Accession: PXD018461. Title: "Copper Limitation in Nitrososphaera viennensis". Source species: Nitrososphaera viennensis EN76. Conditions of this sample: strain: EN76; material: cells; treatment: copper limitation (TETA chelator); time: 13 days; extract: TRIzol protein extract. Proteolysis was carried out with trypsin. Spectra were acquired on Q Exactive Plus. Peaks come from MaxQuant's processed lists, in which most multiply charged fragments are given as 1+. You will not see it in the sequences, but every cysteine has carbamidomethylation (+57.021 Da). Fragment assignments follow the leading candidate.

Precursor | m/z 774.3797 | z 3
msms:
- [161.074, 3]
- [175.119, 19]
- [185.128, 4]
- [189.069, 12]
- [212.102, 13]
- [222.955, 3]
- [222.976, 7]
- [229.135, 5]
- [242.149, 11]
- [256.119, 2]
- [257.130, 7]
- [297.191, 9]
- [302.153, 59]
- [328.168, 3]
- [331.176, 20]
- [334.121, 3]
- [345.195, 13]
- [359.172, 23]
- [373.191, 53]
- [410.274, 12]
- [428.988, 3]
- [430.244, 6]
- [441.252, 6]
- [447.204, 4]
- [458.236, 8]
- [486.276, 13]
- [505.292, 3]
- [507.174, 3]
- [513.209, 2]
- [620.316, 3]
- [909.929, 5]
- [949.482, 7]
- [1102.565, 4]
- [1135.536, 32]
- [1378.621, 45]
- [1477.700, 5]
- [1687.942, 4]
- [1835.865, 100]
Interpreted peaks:
  161.074 a2
  175.119 y1
  185.128 internal LA
  189.069 b2
  212.102 internal PGG
  302.153 b3
  345.195 a4
  359.172 internal PGGF
  373.191 b4
  486.276 b5
  505.292 y4
  620.316 y5
  909.929 y17-NH3++
  949.482 y8
  1135.536 y10
  1378.621 y12
  1477.700 y13
  1835.865 y17
Best match: GMLALPGGFVNEGETVEDAMKR, probability 0.99
Modified residues: none
Chemical formula: C99H161N27O33S2
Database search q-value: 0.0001
Source protein: Putative NUDIX hydrolase (nudF, A0A060HFU6)
Species: Nitrososphaera viennensis
Measured neutral mass: 2320.117 Da
Residues the ladder does not order: G1-M2, P6-F9, N11-E12, G13-E14, T15-E17, A19-K21